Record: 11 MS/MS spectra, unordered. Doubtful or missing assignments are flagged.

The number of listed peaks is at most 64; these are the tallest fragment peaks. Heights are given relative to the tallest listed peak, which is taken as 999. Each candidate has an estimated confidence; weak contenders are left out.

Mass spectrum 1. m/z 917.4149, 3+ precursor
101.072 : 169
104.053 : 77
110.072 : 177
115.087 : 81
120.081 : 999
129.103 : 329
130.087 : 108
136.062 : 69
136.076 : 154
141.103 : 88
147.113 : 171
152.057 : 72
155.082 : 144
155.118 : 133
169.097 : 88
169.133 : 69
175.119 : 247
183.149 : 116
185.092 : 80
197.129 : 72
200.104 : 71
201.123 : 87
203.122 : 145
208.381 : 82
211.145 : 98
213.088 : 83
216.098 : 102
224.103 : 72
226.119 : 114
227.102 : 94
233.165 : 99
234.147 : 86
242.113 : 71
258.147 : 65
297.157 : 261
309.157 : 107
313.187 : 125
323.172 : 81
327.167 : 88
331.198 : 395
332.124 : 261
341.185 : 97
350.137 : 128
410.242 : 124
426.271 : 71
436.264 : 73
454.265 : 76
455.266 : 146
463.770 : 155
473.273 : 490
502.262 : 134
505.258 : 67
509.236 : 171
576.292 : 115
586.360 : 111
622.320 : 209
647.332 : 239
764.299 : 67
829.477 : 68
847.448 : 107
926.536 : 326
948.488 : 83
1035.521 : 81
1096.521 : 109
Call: HHGKTRS[Phospho]HMAFENTSTSIAAAQMR isolated at M+1 - 0.35 or HHGKTRSHMAFENT[Phospho]STSIAAAQMR isolated at M+1 - 0.20 or HHGKT[Phospho]RSHMAFEN[Deamidated]TSTSIAAAQMR - 0.15 or HHGKT[Phospho]RSHMAFENTSTSIAAAQMR isolated at M+1 - 0.15
Neutral mass: 2749.223 Da (M+1 peak)
Labelled peaks (first sequence):
ion	m/z
y1	175.12
y4	505.26
y5	576.29
y6	647.33
y8	847.45
y9	948.49
y10	1035.52
y20-H3PO4++	1096.52
imm Q	101.07
imm M	104.05
imm H	110.07
imm F	120.08

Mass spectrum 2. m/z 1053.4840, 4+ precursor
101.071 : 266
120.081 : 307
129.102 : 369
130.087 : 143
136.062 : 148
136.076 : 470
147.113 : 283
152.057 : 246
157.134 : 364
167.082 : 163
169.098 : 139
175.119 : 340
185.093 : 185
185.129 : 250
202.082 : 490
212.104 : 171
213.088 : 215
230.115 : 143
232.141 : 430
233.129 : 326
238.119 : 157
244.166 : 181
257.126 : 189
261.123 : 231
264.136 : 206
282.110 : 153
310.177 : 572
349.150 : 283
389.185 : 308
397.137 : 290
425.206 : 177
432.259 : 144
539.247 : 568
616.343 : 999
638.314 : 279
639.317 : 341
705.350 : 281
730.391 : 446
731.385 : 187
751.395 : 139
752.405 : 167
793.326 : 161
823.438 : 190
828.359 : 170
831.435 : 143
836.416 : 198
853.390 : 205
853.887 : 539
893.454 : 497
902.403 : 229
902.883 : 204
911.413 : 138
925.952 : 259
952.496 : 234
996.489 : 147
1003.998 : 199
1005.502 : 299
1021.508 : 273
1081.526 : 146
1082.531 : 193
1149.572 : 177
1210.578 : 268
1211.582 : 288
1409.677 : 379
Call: SNFSTQYPAS[Phospho]PPATQVPHNPGGQQQTPYQQYNPSSLGR isolated at M+1 - 0.75 or SNFSTQYPASPPATQVPHNPGGQQQT[Phospho]PYQQYNPSSLGR isolated at M+1 - 0.05
Neutral mass: 4209.907 Da (M+1 peak)
Labelled peaks (first sequence):
ion	m/z
y1	175.12
y2	232.14
y4	432.26
y6	616.34
y7	730.39
y8	893.45
y9	1021.51
y10	1149.57
y12	1409.68
y12++	705.35
b2	202.08
b3	349.15
b7	828.36
internal PGG	212.10
internal QYP	389.19
imm Q	101.07
imm F	120.08
imm Y	136.08

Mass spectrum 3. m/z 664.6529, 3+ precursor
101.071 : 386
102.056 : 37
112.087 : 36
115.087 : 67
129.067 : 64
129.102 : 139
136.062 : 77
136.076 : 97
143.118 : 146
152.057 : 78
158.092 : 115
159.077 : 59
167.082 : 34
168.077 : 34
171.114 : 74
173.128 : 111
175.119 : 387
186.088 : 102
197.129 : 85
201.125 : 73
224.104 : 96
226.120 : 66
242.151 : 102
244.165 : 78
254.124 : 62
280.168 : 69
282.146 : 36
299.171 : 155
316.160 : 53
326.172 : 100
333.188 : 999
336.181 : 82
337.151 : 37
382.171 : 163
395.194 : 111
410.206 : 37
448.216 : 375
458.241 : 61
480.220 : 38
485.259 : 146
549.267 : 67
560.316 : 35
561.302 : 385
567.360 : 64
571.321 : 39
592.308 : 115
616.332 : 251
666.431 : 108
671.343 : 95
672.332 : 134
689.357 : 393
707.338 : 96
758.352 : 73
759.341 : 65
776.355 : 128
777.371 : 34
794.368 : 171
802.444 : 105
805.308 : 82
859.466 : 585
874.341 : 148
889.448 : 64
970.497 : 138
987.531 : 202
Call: TGPGSPLDS[Phospho]IQGLQLN[Deamidated]GTR - 0.45
Neutral mass: 1990.937 Da
Labelled peaks:
ion	m/z
y1	175.12
y3	333.19
y4	448.22
y5	561.30
y6	689.36
y7	802.44
y8	859.47
y9	987.53
b2	159.08
y1-NH3	158.09
y3-NH3	316.16
y6-H2O	671.34
y6-NH3	672.33
y6-H2O++	336.18
y9-NH3	970.50
y9-H2O++	485.26
b5-H2O	382.17
b7-H2O	592.31
b8-H2O	707.34
b9-H3PO4	794.37
b9-H2O	874.34
internal GL-CO	143.12
internal GL	171.11
internal QG	186.09
internal IQ	242.15
internal IQG	299.17
internal PLD	326.17
imm Q	101.07
imm R-NH3	112.09

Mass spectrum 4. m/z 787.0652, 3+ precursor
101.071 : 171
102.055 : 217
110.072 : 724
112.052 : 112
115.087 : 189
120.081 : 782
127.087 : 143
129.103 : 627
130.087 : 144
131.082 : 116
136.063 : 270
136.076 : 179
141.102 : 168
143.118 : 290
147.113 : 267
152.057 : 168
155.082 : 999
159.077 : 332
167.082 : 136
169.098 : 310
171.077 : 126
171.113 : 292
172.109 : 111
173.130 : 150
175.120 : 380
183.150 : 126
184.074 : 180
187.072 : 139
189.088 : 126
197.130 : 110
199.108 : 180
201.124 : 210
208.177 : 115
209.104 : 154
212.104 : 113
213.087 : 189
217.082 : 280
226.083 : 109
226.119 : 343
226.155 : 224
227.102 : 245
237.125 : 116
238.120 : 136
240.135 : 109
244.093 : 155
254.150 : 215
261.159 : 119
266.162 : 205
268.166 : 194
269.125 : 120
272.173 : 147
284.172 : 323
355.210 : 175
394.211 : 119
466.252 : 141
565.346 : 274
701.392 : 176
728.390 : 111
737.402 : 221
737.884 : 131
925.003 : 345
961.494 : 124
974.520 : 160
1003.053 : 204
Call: GTPGVGTTIRPTSGSSLGS[Phospho]PLAHK isolated at M+1 - 0.50 or GTPGVGTTIRPTSGSS[Phospho]LGSPLAHK isolated at M+1 - 0.10 or GTPGVGTTIRPTSGS[Phospho]SLGSPLAHK isolated at M+1 - 0.10 or GTPGVGTTIRPTS[Phospho]GSSLGSPLAHK isolated at M+1 - 0.05
Neutral mass: 2358.174 Da (M+1 peak)
Labelled peaks (first sequence):
ion	m/z
y1	147.11
y2	284.17
y3	355.21
y5	565.35
b2	159.08
y1-H2O	129.10
y1-NH3	130.09
y2-H2O	266.16
y19-H3PO4++	925.00
y21-H3PO4++	1003.05
b3-H2O	238.12
b5-H2O	394.21
a2	131.08
internal PGV	254.15
imm H	110.07

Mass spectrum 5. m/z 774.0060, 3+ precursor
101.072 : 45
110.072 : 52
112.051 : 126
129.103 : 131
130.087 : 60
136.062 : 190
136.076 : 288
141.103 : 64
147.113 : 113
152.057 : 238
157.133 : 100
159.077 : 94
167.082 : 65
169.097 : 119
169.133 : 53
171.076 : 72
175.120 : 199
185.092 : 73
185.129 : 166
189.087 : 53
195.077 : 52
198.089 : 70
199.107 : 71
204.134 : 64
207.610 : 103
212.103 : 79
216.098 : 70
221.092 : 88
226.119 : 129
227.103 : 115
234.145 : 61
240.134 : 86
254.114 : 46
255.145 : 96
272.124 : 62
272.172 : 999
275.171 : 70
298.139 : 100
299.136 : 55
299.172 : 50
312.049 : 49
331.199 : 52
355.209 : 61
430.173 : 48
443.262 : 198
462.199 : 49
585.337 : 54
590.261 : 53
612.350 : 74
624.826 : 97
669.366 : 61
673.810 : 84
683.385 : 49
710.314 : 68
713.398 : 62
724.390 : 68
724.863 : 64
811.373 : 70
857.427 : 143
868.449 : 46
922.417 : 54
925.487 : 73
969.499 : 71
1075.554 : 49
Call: unidentified
Neutral mass: 2318.996 Da

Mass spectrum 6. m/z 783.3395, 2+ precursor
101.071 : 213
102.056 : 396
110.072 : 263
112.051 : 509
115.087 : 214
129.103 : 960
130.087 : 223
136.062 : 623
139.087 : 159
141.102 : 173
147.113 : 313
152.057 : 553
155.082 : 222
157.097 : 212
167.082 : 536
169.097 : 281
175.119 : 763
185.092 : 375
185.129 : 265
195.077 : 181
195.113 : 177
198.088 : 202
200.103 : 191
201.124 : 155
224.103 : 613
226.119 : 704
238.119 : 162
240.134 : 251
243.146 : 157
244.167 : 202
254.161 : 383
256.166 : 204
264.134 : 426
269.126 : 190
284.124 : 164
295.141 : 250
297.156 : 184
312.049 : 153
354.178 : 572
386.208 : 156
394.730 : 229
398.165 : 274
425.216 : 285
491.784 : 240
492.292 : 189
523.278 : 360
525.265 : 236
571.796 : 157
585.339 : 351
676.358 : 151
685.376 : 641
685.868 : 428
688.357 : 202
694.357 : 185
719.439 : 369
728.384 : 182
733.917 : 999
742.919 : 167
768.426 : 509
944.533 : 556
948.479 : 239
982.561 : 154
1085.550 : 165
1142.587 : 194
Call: T[Phospho]AAVEALYSDM[Oxidation]AAR isolated at M+1 - 0.30
Neutral mass: 1564.664 Da (M+1 peak)
Labelled peaks:
ion	m/z
y1	175.12
b2-H3PO4	155.08
b3-H3PO4	226.12
b6-H3PO4	525.27
imm E	102.06

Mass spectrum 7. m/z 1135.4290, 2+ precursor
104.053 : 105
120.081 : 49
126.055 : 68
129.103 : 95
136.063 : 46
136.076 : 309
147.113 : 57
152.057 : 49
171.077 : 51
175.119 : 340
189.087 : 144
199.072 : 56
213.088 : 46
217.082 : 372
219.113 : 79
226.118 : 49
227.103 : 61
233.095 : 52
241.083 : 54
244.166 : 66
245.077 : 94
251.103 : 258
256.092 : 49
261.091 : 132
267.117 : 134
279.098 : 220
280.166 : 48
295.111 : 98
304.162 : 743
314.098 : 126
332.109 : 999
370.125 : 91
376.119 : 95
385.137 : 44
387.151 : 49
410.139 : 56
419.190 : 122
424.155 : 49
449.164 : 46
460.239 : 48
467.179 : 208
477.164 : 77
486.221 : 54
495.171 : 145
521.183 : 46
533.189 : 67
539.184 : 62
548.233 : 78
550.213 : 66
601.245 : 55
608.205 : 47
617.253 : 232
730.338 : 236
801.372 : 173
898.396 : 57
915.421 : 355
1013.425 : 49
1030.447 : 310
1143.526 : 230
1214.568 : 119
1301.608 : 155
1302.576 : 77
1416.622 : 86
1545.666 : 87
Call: SEDYMEDSALDNALS[Phospho]EDER isolated at M+1 - 0.99
Modifications: phosphorylation on S15
Neutral mass: 2268.843 Da (M+1 peak)
Order taken from the database: S1-E2, M5-S15
Labelled peaks:
ion	m/z
y1	175.12
y2	304.16
y3	419.19
y4	548.23
b2	217.08
b3	332.11
b4	495.17
y5-H3PO4	617.25
y6-H3PO4	730.34
y7-H3PO4	801.37
y8-H3PO4	915.42
y9-H3PO4	1030.45
y10-H3PO4	1143.53
y11-H3PO4	1214.57
y12-H3PO4	1301.61
y13-H3PO4	1416.62
y14-H3PO4	1545.67
b2-H2O	199.07
b3-H2O	314.10
b4-H2O	477.16
b5-H2O	608.21
a2	189.09
a4	467.18
internal ME-CO	233.10
internal ED	245.08
internal DY-CO	251.10
internal ME	261.09
internal YM-CO	267.12
internal DY	279.10
internal YM	295.11
internal MED	376.12
internal DYM	410.14
internal YME	424.16
internal EDYM	539.18
imm M	104.05
imm Y	136.08

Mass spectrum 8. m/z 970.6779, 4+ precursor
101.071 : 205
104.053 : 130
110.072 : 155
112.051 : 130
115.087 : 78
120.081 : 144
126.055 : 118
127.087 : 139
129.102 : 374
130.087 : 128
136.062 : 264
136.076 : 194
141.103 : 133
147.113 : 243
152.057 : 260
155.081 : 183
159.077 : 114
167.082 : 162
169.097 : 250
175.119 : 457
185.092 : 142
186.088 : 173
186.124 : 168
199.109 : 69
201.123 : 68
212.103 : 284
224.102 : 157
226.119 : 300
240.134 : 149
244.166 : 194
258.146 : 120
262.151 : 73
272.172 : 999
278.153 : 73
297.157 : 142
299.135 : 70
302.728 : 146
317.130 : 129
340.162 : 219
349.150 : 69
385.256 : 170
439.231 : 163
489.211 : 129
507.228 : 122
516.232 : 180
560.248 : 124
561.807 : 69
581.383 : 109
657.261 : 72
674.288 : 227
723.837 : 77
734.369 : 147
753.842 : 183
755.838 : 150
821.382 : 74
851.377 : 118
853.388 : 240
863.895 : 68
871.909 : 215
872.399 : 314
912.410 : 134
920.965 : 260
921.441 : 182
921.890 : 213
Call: NPNYANPQNVVPSNSGPGPNGPPPPNAM[Oxidation]MHFNNS[Phospho]PR isolated at M+2 - 0.50
Neutral mass: 3878.682 Da (M+2 peak)
Labelled peaks:
ion	m/z
y1	175.12
y2	272.17
b2	212.10
b4	489.21
b5	560.25
b6	674.29
y13-H3PO4++	755.84
b6-NH3	657.26
internal PSN	299.14
internal NPQ	340.16
internal NYA	349.15
internal PQNV	439.23
imm Q	101.07
imm M	104.05
imm H	110.07
imm F	120.08
imm Y	136.08

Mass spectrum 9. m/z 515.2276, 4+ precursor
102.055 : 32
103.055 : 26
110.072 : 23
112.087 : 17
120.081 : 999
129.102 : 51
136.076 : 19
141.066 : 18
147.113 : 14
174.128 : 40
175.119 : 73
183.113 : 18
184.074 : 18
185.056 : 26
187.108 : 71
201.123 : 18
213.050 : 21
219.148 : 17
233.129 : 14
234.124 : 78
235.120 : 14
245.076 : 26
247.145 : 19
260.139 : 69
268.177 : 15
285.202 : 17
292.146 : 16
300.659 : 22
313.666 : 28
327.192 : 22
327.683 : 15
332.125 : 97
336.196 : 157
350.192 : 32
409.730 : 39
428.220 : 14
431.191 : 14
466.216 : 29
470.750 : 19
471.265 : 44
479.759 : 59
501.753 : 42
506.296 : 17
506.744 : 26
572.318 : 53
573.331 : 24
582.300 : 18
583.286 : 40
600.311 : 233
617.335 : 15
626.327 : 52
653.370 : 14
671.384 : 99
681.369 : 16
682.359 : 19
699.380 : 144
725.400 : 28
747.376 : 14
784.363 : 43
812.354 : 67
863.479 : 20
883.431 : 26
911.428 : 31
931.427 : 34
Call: none found
Neutral mass: 2056.881 Da

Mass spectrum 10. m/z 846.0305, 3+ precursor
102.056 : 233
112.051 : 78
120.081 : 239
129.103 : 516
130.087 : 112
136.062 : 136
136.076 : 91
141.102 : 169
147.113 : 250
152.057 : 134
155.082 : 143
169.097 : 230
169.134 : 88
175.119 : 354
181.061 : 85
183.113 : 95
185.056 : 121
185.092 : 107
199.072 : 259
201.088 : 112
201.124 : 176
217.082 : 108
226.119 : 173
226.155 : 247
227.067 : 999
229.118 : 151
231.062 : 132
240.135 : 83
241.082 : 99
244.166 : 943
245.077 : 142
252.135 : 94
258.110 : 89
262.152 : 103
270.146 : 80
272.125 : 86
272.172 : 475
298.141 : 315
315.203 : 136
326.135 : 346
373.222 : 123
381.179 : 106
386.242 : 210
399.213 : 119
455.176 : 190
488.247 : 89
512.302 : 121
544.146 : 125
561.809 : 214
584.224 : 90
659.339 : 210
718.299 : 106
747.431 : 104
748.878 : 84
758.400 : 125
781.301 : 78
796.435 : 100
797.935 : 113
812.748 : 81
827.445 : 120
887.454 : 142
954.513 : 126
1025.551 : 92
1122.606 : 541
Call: DDES[Phospho]DIEAGDSSLPAGSQAVIHSR - 0.45 or DDESDIEAGDSS[Phospho]LPAGSQAVIHSR - 0.25 or DDESDIEAGDS[Phospho]SLPAGSQAVIHSR - 0.25
Neutral mass: 2535.070 Da
Labelled peaks (first sequence):
ion	m/z
y1	175.12
y2	262.15
y3	399.21
y4	512.30
y9	954.51
y10	1025.55
y11	1122.61
y11++	561.81
b2	231.06
b5-H3PO4	544.15
imm E	102.06

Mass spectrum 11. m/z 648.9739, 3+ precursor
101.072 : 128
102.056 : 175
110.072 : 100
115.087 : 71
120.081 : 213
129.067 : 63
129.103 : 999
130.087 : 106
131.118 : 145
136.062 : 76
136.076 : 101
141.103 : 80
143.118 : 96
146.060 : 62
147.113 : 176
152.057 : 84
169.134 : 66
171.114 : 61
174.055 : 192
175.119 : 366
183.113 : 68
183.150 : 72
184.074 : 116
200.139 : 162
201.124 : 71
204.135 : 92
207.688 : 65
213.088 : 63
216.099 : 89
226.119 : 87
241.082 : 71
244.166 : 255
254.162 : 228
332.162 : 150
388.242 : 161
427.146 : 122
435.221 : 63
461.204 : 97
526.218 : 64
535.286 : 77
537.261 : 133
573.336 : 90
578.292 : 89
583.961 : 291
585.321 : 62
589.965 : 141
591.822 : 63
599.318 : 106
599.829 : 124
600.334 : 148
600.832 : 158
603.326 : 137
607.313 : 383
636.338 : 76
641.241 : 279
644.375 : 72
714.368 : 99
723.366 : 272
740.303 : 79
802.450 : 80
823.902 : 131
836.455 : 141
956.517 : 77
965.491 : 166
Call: AKTLDRVVES[Phospho]SNESGSGK isolated at M+1 - 0.30 or AKTLDRVVESS[Phospho]NESGSGK isolated at M+1 - 0.20 or AKT[Phospho]LDRVVESSNESGSGK isolated at M+1 - 0.10
Neutral mass: 1943.900 Da (M+1 peak)
Labelled peaks (first sequence):
ion	m/z
y1	147.11
y2	204.14
y5	435.22
b2	200.14
y1-H2O	129.10
y1-NH3	130.09
y16-H3PO4++	823.90
b2-NH3	183.11
imm E	102.06

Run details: The biological source of the sample is Neurospora crassa. The digest was prepared with trypsin. The mass spectrometer was Q Exactive.